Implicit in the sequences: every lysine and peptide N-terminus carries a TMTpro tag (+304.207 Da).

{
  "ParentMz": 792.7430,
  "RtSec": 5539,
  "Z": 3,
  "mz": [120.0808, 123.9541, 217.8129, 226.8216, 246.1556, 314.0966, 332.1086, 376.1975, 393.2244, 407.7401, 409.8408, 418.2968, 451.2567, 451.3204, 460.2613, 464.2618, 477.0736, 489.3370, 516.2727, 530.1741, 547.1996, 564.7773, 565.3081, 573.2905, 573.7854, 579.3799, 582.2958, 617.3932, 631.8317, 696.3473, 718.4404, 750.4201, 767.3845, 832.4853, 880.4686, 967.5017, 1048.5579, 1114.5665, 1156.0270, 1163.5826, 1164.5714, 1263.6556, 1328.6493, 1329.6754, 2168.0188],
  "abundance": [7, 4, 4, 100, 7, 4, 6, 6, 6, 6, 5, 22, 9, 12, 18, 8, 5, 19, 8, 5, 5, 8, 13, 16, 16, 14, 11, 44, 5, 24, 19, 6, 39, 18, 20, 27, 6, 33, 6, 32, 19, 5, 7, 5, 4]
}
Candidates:
* LAQTNSEDVFSLAMTAFAR (secure, 99%)
Mods: only the fixed ones
Molecular formula: C98[13C]7H167N25[15N]2O33S
Calculated monoisotopic mass: 2375.2116 Da
Precursor neutral mass: 2375.207 Da
Interpreted peaks:
ion	m/z
y2	246.16
y3	393.22
y4	464.26
y5	565.31
y6	696.35
y7	767.38
y8	880.47
y9	967.50
y10	1114.57
b1	418.30
b2	489.34
b3	617.39
b4	718.44
b5	832.49
b7	1048.56
b8	1163.58
y3-NH3	376.20
SED-H2O internal	314.10
SED internal	332.11
imm F	120.08

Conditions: Proteins were digested with trypsin. The instrument used was Orbitrap Fusion Lumos.